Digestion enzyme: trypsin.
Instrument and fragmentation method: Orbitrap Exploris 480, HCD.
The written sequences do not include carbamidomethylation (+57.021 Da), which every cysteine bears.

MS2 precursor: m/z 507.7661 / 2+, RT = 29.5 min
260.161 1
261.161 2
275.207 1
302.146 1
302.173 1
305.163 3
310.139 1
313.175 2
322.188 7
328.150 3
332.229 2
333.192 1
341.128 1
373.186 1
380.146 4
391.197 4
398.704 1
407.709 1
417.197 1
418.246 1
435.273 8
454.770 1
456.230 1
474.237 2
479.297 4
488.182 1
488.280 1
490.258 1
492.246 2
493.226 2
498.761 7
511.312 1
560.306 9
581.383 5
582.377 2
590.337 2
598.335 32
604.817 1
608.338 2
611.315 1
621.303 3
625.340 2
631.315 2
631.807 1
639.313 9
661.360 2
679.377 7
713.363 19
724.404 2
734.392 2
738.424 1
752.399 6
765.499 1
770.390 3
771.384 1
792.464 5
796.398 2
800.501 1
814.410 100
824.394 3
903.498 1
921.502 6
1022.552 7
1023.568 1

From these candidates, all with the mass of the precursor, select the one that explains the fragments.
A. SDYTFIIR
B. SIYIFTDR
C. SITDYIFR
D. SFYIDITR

Candidate C. Per candidate, the matched b and y ions number 0 for A, 3 for B, 8 for C and 0 for D.

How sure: firm, 99%
Peak annotations:
| m/z | ion |
|---|---|
| 322.188 | y2 |
| 435.273 | y3 |
| 598.335 | y4 |
| 713.363 | y5 |
| 814.410 | y6 |
| 407.709 | y6++ |
| 302.173 | b3 |
| 417.197 | b4 |
| 305.163 | y2-NH3 |
| 418.246 | y3-NH3 |
| 796.398 | y6-H2O |
| 398.704 | y6-H2O++ |
| 498.761 | precursor-H2O++ |
| 261.161 | int. IF |
| 380.146 | int. TDY |